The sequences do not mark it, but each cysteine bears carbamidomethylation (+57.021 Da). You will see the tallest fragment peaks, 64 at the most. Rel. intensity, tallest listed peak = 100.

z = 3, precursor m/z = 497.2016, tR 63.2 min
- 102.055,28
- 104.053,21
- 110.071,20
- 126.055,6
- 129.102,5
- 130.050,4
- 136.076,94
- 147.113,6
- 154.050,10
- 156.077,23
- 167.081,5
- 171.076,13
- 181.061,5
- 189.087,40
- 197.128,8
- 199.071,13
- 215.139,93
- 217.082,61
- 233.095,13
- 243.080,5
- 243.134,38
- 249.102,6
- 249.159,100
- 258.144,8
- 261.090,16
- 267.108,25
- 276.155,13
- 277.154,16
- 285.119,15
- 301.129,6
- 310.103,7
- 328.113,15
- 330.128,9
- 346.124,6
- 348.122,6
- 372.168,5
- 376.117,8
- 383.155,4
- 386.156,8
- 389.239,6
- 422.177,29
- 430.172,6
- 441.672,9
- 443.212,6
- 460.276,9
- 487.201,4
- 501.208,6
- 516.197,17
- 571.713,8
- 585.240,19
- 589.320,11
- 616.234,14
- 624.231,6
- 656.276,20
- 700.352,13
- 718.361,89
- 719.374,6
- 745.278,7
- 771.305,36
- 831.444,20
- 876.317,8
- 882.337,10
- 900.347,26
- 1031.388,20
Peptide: LESEMEDAYHEH [99%]
Monoisotopic mass: 1488.5827 Da
Error: +0.2 ppm
Intensity explained: 65%
Backbone bonds with an ion: 9 of 11
Protein: Splicing factor, proline- and glutamine-rich (SFPQ, P23246)
Protein positions: 519-530
Protein's organism: Homo sapiens
Precursor neutral mass: 1488.583 Da
Order not shown by the fragments: L1-E2, S3-E4
Interpreted peaks: E immonium = 102.055, M immonium = 104.053, H immonium = 110.071, Y immonium = 136.076, y1 = 156.077, internal ES-CO = 189.087, internal ES-H2O = 199.071, a2 = 215.139, internal ES = 217.082, internal EM-CO = 233.095, internal EM-H2O = 243.080, b2 = 243.134, internal EM = 261.090, y2-H2O = 267.108, y2 = 285.119, internal YH = 301.129, internal ESE-H2O = 328.113, internal ESE = 346.124, internal SEM = 348.122, internal AYH = 372.168, internal MED = 376.117, y6++ = 386.156, y3 = 422.177, internal YHE = 430.172, y7-H2O++ = 441.672, internal AYHE = 501.208, y8++ = 516.197, y9-H2O++ = 571.713, y4 = 585.240, y10++ = 624.231, y5 = 656.276, y6 = 771.305, y7-H2O = 882.337, y7 = 900.347, y8 = 1031.388

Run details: The sample was obtained from Homo sapiens. Sample details: material: colorectal tissue, microdissected cells (FFPE); clinical group: adenoma. MS/MS fragmentation: HCD.